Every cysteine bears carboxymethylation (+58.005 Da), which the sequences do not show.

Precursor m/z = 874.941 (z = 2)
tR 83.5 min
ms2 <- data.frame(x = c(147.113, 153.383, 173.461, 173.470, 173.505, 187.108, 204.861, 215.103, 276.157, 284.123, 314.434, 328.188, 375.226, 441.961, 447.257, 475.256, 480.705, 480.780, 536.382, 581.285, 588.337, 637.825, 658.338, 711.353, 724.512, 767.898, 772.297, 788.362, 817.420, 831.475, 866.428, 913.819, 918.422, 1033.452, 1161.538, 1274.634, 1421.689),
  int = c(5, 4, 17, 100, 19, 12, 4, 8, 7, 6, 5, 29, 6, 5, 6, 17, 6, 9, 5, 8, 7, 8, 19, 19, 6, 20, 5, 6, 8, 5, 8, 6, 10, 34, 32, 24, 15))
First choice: DVLFLKDCVGPEVEK (0.99)
PTMs: only the fixed ones; Explained intensity: 61%; Backbone bonds with an ion: 11 of 14; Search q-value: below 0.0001; Order not shown by the fragments: C8-V9, G10-E12
Ions assigned:
147.113  y1
276.157  y2
375.226  y3
658.338  y6
918.422  y8
1033.452  y9
1161.538  y10
581.285  y10^2+
1274.634  y11
637.825  y11^2+
1421.689  y12
711.353  y12^2+
767.898  y13^2+
817.420  y14^2+
215.103  b2
328.188  b3
475.256  b4
588.337  b5
831.475  b7
187.108  a2
866.428  precursor-17^2+
284.123  internal GPE

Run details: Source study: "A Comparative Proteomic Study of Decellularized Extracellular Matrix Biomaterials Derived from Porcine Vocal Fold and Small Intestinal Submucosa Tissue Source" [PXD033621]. Biological source: Sus scrofa. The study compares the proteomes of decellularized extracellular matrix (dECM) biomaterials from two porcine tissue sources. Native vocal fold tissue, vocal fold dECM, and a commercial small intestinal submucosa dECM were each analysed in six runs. Conditions of this sample: material: vocal fold; treatment: native (not decellularized). The digest was prepared with trypsin. Instrument for these spectra: Orbitrap Fusion.